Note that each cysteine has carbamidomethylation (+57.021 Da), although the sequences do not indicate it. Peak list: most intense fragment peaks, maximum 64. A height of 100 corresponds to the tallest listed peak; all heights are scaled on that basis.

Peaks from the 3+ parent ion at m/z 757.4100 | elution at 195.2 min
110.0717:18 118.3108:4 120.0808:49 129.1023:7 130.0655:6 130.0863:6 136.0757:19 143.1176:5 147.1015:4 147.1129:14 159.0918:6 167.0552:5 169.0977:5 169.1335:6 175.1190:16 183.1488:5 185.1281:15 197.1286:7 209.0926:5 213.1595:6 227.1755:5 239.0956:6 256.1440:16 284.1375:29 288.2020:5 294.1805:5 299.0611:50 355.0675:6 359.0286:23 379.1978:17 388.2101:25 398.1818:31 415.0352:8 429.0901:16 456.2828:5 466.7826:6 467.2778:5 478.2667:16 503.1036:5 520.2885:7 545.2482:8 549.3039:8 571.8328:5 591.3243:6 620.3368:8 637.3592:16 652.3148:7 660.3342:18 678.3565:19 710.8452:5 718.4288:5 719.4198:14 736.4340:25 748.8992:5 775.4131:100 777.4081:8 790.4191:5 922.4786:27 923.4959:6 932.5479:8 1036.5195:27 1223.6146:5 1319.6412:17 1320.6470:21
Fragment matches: y1 +R (175.12), y4 +MIT (520.29), y5 +A (591.32), y6 +S (678.36), y7 +P (775.41), y7^2 (388.21), y8 +F (922.48), y9 +N (1036.52), y11 +PW (1319.64), y11^2 (660.33), y12^2 +T (710.85), b7 (637.36), b8 +V (736.43), b2-17 (209.09), b4-17 (379.20), b5-17 (478.27), b6-17 (549.30), b7-17 (620.34), b8-18 (718.43), b8-17 (719.42), b10-18 (932.55), internal VI (213.16), internal PW-28 (256.14), internal PW (284.14), internal PWN (398.18), internal PWNF (545.25), immonium F (120.08), immonium W (159.09), y11 iso1 (1320.65)
Peptide: QPIGVAAVITPWNFPSAMITR via the M+1 peak
Probability correct: 0.90
Next best: none
Mods: none
Theoretical neutral mass: 2268.2089 Da
Bond coverage: 11 of 20
Source protein: Succinate-semialdehyde dehydrogenase, mitochondrial (ALDH5A1, P51649)
Organism: Homo sapiens
Neutral mass: 2269.208 Da (M+1 peak)
Residues whose order the peaks leave open: Q1-A7, P11-W12, M18-T20

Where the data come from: Sample source (organism): Homo sapiens. Experimental condition: material: prostate tissue, formalin-fixed paraffin-embedded; method: Super-SILAC spike-in standard, SAX fractionation, Q Exactive; extract: whole cell protein extract, FASP digest. The digest was prepared with trypsin. Which fragmentation method? HCD.